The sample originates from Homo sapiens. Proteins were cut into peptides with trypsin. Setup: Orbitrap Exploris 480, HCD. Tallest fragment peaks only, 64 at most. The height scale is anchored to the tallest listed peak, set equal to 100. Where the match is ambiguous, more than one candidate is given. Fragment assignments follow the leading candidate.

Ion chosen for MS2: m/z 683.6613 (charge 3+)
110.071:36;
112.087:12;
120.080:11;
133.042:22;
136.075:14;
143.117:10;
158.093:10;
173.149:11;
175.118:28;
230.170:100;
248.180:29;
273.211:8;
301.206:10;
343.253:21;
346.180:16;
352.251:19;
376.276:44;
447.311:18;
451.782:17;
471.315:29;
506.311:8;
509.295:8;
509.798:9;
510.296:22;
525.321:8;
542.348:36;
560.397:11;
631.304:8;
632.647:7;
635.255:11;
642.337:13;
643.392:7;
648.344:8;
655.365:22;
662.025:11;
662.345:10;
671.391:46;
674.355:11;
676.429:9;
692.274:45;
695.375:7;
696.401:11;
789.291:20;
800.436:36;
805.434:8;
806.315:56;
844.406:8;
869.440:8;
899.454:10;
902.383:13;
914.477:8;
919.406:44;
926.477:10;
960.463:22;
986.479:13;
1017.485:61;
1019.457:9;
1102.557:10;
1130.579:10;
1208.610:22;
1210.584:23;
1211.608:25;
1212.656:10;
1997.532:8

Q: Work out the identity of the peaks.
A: 175.118 -> y1, 346.180 -> y3, 635.255 -> y5, 692.274 -> y6, 806.315 -> y7, 919.406 -> y8, 343.253 -> b1, 471.315 -> b2, 542.348 -> b3, 671.391 -> b4, 800.436 -> b5, 960.463 -> b6, 1017.485 -> b7, 1130.579 -> b8, 158.093 -> y1-NH3, 789.291 -> y7-NH3, 902.383 -> y8-NH3, 525.321 -> b3-NH3, 643.392 -> a4, 112.087 -> imm. R-NH3, 133.042 -> imm. C(cam), 230.170 -> whole tag

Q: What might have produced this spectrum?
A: (tmt)-LQAEEC(cam)GILNGC(cam)ENGR
Probability correct: 0.99

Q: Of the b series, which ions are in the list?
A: b1, b2, b3, b4, b5, b6, b7 and b8.

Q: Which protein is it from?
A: Latent-transforming growth factor beta-binding protein 1 (LTBP1, Q14766), residues 1620 to 1635 (other genes whose proteins hold it: 1).